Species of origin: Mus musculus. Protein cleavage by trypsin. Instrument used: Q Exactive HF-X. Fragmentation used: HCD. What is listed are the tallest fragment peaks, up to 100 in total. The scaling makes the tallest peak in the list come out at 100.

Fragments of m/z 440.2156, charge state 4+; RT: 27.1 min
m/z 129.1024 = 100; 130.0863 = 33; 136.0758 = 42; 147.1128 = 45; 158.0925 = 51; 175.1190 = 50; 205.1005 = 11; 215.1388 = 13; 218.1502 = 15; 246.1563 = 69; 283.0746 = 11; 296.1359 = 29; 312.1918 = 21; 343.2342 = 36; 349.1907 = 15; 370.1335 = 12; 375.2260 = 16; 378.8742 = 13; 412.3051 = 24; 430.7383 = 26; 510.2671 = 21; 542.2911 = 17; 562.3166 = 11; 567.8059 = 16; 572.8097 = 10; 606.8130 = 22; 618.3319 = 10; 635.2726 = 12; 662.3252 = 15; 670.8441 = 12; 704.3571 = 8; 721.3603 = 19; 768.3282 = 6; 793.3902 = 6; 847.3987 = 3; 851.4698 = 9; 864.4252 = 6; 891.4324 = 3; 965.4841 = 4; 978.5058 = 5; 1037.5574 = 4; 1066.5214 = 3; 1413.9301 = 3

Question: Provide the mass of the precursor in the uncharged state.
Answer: The calculation (m/z − 1.00728) × 4 returns 1756.833 Da.

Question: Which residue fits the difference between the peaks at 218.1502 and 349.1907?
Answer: Gap of 131.0405 observed, consistent with residue mass 131.0405 for methionine (M).

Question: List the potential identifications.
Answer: NAMTQEAIREHQMAK
Chance of being right: 99%

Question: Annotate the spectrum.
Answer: [(147.1128, "y1+"), (218.1502, "y2+"), (349.1907, "y3+"), (542.2911, "y9++"), (606.8130, "y10++"), (670.8441, "y11++"), (721.3603, "y12++"), (129.1024, "y1-H2O+"), (130.0863, "y1-NH3+"), (662.3252, "y11-NH3++"), (158.0925, "a2+")]
Likely co-fragmented peptide: SAHLTNPWNEHKPVK, 4+, precursor 440.23. Ions: b3+ 296.1359, y3+ 343.2342, b5+ 510.2671, y7+ 851.4698, y8+ 1037.5574